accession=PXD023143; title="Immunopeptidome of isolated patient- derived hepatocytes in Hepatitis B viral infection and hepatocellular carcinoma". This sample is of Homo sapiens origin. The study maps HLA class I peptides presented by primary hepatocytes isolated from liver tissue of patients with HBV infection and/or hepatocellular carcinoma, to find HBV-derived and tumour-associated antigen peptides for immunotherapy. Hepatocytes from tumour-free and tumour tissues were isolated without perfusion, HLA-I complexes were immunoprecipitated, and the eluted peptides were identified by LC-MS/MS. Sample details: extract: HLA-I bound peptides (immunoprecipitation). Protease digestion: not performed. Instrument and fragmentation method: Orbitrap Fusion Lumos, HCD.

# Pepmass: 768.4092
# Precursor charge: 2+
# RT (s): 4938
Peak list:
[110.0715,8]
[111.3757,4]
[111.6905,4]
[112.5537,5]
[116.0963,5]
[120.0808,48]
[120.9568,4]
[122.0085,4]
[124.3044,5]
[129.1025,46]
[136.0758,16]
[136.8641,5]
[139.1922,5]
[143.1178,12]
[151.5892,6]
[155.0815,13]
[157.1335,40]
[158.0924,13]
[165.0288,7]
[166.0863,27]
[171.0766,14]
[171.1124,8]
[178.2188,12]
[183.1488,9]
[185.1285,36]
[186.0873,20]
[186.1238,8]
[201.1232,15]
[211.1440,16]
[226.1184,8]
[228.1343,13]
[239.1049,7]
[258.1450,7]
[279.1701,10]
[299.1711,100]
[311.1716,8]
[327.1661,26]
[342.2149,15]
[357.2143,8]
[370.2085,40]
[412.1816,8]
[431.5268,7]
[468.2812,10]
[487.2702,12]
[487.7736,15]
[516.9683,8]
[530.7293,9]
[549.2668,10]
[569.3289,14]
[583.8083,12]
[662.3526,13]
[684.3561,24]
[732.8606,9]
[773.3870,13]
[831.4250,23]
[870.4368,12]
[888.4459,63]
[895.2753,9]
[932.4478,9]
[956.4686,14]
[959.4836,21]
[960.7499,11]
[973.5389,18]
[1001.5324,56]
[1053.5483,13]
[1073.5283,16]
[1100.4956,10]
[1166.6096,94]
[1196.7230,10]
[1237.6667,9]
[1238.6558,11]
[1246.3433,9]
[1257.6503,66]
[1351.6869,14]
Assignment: ALNAPIEKTDFGIF
How sure: 99%
PTMs: none | Molecular formula: C72H110N16O21 | Backbone bonds with an ion: 7 of 13 | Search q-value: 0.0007 | From protein: Methylcrotonoyl-CoA carboxylase beta chain, mitochondrial (MCCC2, Q9HCC0) | Residues: 548-561 | Precursor neutral mass: 1534.804 Da | Order taken from the database: A1-L2, P5-I6, E7-D10, F11-G12
Peak labels:
120.0808  immonium F
157.1335  a2
166.0863  y1
185.1285  b2
279.1701  y2
299.1711  b3
342.2149  a4
370.2085  b4
468.2812  internal PIEK
569.3289  internal PIEKT
583.8083  y10^2+
684.3561  internal PIEKTD
956.4686  y8
1053.5483  b10
1166.6096  y10
1257.6503  b12
1351.6869  y12